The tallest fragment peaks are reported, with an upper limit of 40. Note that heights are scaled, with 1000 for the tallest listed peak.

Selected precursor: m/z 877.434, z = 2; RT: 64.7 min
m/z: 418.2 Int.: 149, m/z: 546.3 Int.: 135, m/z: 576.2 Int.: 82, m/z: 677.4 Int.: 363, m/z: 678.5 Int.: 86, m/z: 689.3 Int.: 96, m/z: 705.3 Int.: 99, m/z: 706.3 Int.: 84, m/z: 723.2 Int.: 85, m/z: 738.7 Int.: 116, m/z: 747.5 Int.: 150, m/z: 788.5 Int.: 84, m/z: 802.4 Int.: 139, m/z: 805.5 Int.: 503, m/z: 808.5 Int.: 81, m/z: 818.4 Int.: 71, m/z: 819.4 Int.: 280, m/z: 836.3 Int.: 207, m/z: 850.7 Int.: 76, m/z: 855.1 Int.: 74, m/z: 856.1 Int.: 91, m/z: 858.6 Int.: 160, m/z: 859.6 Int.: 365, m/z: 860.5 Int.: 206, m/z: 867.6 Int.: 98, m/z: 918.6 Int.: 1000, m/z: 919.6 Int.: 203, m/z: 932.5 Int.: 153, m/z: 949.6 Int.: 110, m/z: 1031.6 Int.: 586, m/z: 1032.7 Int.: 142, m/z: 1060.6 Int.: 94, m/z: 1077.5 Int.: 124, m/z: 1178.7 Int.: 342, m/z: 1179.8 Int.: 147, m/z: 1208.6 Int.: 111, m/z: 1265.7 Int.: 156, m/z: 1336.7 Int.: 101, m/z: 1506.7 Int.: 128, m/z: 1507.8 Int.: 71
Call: MENNSFILQMQGITK (0.99)
Modifications: none; Chemical formula: C75H124N20O24S2; Calculated monoisotopic mass: 1752.8539 Da; Matched intensity: 78%; Bond coverage: 10 of 14; Order not shown by the fragments: M1-E2, G12-I13, T14-K15
Peak assignments:
ion	m/z
y4	418.2
y5	546.3
b5	576.2
y6	677.4
y6+i	678.5
b6-18	705.3
b6	723.2
y13(2+)	747.5
y7-17	788.5
y7	805.5
b7-18	818.4
b7-17	819.4
b7	836.3
y8	918.6
y8+i	919.6
b8-17	932.5
b8	949.6
y9	1031.6
y9+i	1032.7
b9-17	1060.6
b9	1077.5
y10	1178.7
y10+i	1179.8
b10	1208.6
y11	1265.7
b11	1336.7
b13	1506.7
b13+i	1507.8

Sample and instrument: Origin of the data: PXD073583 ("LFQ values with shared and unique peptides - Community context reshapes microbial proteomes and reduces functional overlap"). Experimental condition: medium: YCFA medium. The digestion used trypsin. Fragmentation: CID. The fragment scans are low resolution (about ±0.5 m/z).